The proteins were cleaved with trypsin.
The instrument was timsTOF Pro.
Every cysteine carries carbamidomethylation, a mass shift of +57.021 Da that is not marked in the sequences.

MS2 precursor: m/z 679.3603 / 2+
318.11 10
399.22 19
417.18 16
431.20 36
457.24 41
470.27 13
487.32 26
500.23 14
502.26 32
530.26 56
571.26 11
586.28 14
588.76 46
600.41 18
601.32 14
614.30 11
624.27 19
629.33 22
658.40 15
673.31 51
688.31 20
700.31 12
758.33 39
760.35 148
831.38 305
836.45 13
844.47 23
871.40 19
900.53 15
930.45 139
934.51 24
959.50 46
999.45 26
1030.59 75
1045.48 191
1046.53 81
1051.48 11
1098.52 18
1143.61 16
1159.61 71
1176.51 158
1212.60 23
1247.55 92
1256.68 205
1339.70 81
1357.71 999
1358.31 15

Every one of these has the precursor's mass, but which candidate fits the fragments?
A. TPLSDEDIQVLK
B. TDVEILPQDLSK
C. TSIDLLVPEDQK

A - TPLSDEDIQVLK. A count of matched b and y ions gives 12 for A, 1 for B and 1 for C.

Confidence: firm
Matched peaks: 1357.71 precursor+, 1256.68 y11+, 1046.53 y9+, 1159.61 y10+, 959.50 y8+, 758.33 b7+, 999.45 b9+, 487.32 y4+, 844.47 y7+, 871.40 b8+, 399.22 b4+, 600.41 y5+, 1098.52 b10+